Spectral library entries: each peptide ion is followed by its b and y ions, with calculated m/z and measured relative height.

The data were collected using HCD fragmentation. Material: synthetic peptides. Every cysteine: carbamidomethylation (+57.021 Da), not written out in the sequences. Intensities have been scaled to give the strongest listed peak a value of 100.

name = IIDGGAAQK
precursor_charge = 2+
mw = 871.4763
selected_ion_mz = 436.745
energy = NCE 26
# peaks
[147.113,15] "y(1)"
[227.175,12] "b(2)"
[275.171,6] "y(2)"
[342.202,2] "b(3)"
[346.208,2] "y(3)"
[474.267,3] "y(5)"
[531.289,20] "y(6)"
[646.315,100] "y(7)"
[759.400,23] "y(8)"
END

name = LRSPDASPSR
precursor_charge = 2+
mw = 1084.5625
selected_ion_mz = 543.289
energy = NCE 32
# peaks
[175.119,23] "y(1)"
[262.151,1] "y(2)"
[270.192,17] "b(2)"
[357.224,11] "b(3)"
[359.204,8] "y(3)"
[364.190,1] "b(7)++"
[365.180,8] "y(7)++"
[408.696,7] "y(8)++"
[412.717,1] "b(8)++"
[446.236,5] "y(4)"
[456.233,1] "b(9)++"
[486.746,5] "y(9)++"
[517.273,100] "y(5)"
[569.304,83] "b(5)"
[632.300,4] "y(6)"
[640.341,6] "b(6)"
[727.373,24] "b(7)"
[729.353,29] "y(7)"
[816.385,46] "y(8)"
[911.458,12] "b(9)"
END

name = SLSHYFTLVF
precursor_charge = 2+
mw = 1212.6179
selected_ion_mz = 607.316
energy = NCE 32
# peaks
[166.086,100] "y(1)"
[265.155,31] "y(2)"
[425.214,17] "b(4)"
[475.243,6] "b(8)++"
[588.278,31] "b(5)"
[735.346,24] "b(6)"
[836.394,62] "b(7)"
[949.478,54] "b(8)"
[1048.546,11] "b(9)"
END

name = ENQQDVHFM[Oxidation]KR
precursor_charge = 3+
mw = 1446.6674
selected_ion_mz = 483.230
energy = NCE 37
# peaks
[175.119,71] "y(1)"
[225.628,2] "y(3)++"
[244.093,20] "b(2)"
[299.163,8] "y(4)++"
[303.214,20] "y(2)"
[367.692,100] "y(5)++"
[372.151,5] "b(3)"
[417.226,49] "y(6)++"
[450.249,26] "y(3)"
[474.740,35] "y(7)++"
[538.769,7] "y(8)++"
[597.318,85] "y(4)"
[602.798,9] "y(9)++"
[734.377,36] "y(5)"
[833.445,9] "y(6)"
[948.472,7] "y(7)"
END

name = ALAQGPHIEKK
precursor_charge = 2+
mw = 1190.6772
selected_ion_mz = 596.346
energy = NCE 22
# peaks
[147.113,26] "y(1)"
[185.128,24] "b(2)"
[256.166,16] "b(3)"
[275.208,54] "y(2)"
[384.224,13] "b(4)"
[404.250,13] "y(3)"
[441.246,5] "b(5)"
[468.767,20] "y(8)++"
[504.285,100] "y(9)++"
[517.334,11] "y(4)"
[523.293,11] "b(10)++"
[560.827,15] "y(10)++"
[675.357,6] "b(7)"
[751.446,21] "y(6)"
[788.441,18] "b(8)"
[808.468,48] "y(7)"
[917.484,60] "b(9)"
[936.526,14] "y(8)"
[1007.563,28] "y(9)"
[1045.579,29] "b(10)"
END

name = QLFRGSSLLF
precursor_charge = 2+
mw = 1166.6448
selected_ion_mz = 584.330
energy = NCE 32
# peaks
[166.086,49] "y(1)"
[242.150,4] "b(2)"
[279.170,23] "y(2)"
[345.190,1] "b(6)++"
[388.706,5] "b(7)++"
[445.248,2] "b(8)++"
[479.286,2] "y(4)"
[501.790,1] "b(9)++"
[545.319,2] "b(4)"
[566.318,1] "y(5)"
[602.341,1] "b(5)"
[689.373,2] "b(6)"
[776.405,36] "b(7)"
[779.441,2] "y(7)"
[889.489,100] "b(8)"
[926.509,13] "y(8)"
[1002.573,28] "b(9)"
[1039.594,3] "y(9)"
END

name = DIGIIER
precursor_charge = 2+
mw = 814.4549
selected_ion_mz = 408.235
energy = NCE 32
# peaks
[175.119,17] "y(1)"
[229.118,10] "b(2)"
[265.668,1] "y(4)++"
[286.140,7] "b(3)"
[294.179,1] "y(5)++"
[304.162,4] "y(2)"
[399.224,1] "b(4)"
[417.246,18] "y(3)"
[530.330,5] "y(4)"
[587.351,100] "y(5)"
[700.435,1] "y(6)"
END

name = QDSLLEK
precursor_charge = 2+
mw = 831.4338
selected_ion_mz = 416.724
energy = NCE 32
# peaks
[147.113,94] "y(1)"
[244.093,8] "b(2)"
[251.665,1] "y(4)++"
[276.155,68] "y(2)"
[295.181,1] "y(5)++"
[331.125,4] "b(3)"
[389.239,100] "y(3)"
[444.209,2] "b(4)"
[502.324,23] "y(4)"
[589.356,38] "y(5)"
[686.336,4] "b(6)"
[704.383,21] "y(6)"
END

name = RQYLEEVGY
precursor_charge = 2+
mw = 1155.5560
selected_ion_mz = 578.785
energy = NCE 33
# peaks
[182.081,48] "y(1)"
[239.103,45] "y(2)"
[281.161,1] "b(4)++"
[285.167,2] "b(2)"
[338.171,3] "y(3)"
[345.682,1] "b(5)++"
[410.203,1] "b(6)++"
[448.230,7] "b(3)"
[467.214,1] "y(4)"
[561.314,13] "b(4)"
[690.357,26] "b(5)"
[819.400,100] "b(6)"
[918.468,28] "b(7)"
[975.489,21] "b(8)"
END